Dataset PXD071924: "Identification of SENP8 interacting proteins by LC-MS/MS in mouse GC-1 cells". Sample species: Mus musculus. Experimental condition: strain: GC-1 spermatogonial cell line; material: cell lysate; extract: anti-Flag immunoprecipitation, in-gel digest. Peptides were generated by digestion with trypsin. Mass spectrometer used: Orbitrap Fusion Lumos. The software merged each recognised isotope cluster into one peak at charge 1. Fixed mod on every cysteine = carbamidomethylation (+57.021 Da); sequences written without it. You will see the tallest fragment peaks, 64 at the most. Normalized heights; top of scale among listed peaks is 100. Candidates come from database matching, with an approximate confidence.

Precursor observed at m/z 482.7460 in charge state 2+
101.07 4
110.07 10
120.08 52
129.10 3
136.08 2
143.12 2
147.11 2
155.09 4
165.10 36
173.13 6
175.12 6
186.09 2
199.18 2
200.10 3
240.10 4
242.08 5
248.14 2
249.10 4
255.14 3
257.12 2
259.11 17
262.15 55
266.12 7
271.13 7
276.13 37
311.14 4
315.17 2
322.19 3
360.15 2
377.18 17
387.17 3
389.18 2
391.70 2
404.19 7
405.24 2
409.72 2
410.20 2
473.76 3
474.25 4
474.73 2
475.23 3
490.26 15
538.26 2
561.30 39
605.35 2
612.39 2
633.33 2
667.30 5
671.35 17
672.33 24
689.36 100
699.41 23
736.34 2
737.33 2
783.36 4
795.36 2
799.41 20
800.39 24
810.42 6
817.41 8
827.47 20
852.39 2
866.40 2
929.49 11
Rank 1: FGAQEEKR
Reliability: low, 55%
Assignments: 689.36 y5; 120.08 imm(F); 561.30 y4; 276.13 b3; 800.39 y7-NH3; 672.33 y5-NH3; 799.41 y7-H2O; 671.35 y5-H2O; 817.41 y7; 404.19 b4; 175.12 y1; 101.07 imm(Q); 200.10 internal AQ; 387.17 b4-NH3; 248.14 a3; 257.12 internal GAQ